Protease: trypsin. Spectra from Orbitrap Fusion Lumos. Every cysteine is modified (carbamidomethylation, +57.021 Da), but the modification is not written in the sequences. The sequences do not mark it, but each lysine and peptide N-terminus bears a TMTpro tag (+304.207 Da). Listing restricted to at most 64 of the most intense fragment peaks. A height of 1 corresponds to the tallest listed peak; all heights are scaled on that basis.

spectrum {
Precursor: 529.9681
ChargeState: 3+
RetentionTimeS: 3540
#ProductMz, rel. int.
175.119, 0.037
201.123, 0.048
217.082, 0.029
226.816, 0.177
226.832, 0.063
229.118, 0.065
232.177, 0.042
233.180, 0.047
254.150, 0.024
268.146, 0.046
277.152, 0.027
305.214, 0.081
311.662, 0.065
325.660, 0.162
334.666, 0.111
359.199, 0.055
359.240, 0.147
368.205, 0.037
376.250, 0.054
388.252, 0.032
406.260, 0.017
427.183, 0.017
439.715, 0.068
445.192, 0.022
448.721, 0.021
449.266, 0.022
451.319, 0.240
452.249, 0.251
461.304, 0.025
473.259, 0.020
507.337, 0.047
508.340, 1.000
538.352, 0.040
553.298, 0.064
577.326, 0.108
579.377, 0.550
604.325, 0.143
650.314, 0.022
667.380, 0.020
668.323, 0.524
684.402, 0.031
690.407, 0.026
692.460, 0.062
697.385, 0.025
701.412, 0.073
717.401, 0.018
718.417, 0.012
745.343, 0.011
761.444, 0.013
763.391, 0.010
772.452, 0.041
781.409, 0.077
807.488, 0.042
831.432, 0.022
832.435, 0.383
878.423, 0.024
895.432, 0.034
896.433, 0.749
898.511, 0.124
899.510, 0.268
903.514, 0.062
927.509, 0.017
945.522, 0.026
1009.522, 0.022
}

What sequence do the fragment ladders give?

A precursor at m/z 529.9681 with charge 3+ means a neutral mass of 1586.882 Da.

From the C-terminus, the y series, with water plus one proton (19.018) as its origin:
y1 451.319: +432.301 = K(+304.21)
y2 508.340: +57.021 = G
y3 579.377: +71.037 = A
y4 692.460: +113.083 = L/I
y5 807.488: +115.028 = D
Spacing between the final y ion and MH+: 780.40 = an open gap

The b ions, taken from the N-terminus, build up from a proton (1.007):
b1 452.249: +451.242 = M(+15.99) with the terminal +304.21
b2 553.298: +101.049 = T
b3 668.323: +115.025 = D
b4 781.409: +113.086 = L/I
b5 896.433: +115.024 = D
b6 1009.522: +113.089 = L/I
The gap from the last b ion to the whole peptide (MH+, less water) is 560.36, which corresponds to tentatively K(+304.21) + Q, order unknown

Spectrum assigned to M[+15.9949]TDLDLAGK (calc. 1586.883 Da). The steps do not tell L from I, so the letters chosen there are not shown by the ladders.

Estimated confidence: 99%
Interpreted peaks:
451.319,y1
508.340,y2
579.377,y3
692.460,y4
807.488,y5
452.249,b1
553.298,b2
668.323,b3
781.409,b4
896.433,b5
1009.522,b6
604.325,b3-CH4SO
650.314,b3-H2O
763.391,b4-H2O
832.435,b5-CH4SO
878.423,b5-H2O
945.522,b6-CH4SO
201.123,int DL-CO
217.082,int TD
229.118,int DL
445.192,int TDLD
305.214,whole tag